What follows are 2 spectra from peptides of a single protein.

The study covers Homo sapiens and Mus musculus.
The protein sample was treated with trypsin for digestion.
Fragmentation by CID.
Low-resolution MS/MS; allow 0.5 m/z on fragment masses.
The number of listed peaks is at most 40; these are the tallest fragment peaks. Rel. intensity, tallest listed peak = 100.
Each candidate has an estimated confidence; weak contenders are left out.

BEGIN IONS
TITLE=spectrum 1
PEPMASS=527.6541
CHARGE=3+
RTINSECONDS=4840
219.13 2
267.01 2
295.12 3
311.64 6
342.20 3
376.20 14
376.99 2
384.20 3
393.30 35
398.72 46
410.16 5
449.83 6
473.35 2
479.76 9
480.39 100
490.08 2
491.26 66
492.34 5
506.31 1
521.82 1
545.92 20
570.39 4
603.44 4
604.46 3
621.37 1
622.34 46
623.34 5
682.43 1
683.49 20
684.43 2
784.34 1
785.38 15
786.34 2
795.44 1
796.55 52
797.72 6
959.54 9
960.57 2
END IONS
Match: (tmt)-AIGVLIYMDK(tmt)
Reliability: high, 99%
Assigned peaks: y(3)(2+) = 311.64, b(5)(2+) = 342.20, y(1) = 376.20, y(4)(2+) = 393.30, b(6)(2+) = 398.72, y(5)(2+) = 449.83, y(2)-H2O = 473.35, b(7)(2+) = 480.39, y(2) = 491.26, y(2) isotope = 492.34, b(8)(2+) = 545.92, b(4) = 570.39, b(9)(2+) = 603.44, y(3) = 622.34, y(3) isotope = 623.34, b(5) = 683.49, b(5) isotope = 684.43, y(4) = 785.38, y(4) isotope = 786.34, b(6) = 796.55, b(6) isotope = 797.72, b(7) = 959.54, b(7) isotope = 960.57

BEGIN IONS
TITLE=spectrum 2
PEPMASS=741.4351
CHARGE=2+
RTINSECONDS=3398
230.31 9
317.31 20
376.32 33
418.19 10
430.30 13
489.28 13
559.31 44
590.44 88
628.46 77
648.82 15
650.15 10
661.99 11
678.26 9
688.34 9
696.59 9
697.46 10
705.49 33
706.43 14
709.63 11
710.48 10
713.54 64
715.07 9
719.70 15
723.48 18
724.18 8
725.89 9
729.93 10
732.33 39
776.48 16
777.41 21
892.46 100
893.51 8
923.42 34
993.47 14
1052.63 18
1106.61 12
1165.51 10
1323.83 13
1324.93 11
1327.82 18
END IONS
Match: (tmt)-SIEFADTIK(tmt)
Reliability: high, 99%
Assigned peaks: b(1) = 317.31, y(1) = 376.32, b(2) = 430.30, y(2) = 489.28, b(3) = 559.31, y(3) = 590.44, b(4)-H2O or y(4)-NH3 = 688.34, y(4) = 705.49, b(4) = 706.43, p-H2O(2+) = 732.33, y(5) = 776.48, b(5) = 777.41, b(6) = 892.46, b(6) isotope = 893.51, y(6) = 923.42, b(7) = 993.47, y(7) = 1052.63, b(8) = 1106.61

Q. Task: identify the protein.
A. Transferrin receptor protein 1 (Tfrc, Q62351, Mus musculus).

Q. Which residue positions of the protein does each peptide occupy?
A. SIEFADTIK (139-147), AIGVLIYMDK (278-287).

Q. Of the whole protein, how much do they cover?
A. Residue count: 19 covered of 763 total (2%).